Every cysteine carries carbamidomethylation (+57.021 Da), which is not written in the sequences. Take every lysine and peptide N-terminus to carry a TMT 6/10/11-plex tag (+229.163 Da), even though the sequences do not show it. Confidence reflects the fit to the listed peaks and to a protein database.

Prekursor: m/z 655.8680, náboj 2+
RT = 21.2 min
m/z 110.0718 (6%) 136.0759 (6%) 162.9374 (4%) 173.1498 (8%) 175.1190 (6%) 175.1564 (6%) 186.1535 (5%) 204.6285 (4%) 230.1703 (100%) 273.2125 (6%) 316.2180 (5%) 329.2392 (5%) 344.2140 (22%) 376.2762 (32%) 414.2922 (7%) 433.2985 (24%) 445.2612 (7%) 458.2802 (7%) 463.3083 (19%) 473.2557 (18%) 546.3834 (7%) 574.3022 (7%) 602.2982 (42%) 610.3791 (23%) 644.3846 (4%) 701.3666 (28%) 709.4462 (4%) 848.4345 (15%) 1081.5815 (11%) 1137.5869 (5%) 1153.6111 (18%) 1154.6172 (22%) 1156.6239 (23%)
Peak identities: y1+ +K 376.2762; y2+ +S 463.3083; y3+ +F 610.3791; y4+ +V 709.4462; b1+ +N 344.2140; b2+ +E 473.2557; b3+ +E 602.2982; b4+ +V 701.3666; b5+ +F 848.4345; a1+ 316.2180; a2+ 445.2612; a3+ 574.3022; cleaved tag 230.1703
Possible sequences:
  NEEVFSK [99%]
Modifications: only the fixed ones
Formula: C53[13C]8H97N11[15N]2O18
Explained intensity: 64%
Backbone bonds with an ion: 6 of 6
Protein: Probable ATP-dependent RNA helicase DDX4 isoform X1 (ddx4, A0AC58GIH0)
Order not shown by the fragments: none

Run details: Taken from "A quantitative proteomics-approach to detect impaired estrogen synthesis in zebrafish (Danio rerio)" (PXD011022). The material is from Danio rerio. Experimental condition: material: testis; time: 21 days exposure. Proteins were proteolysed with trypsin. Instrument = Q Exactive.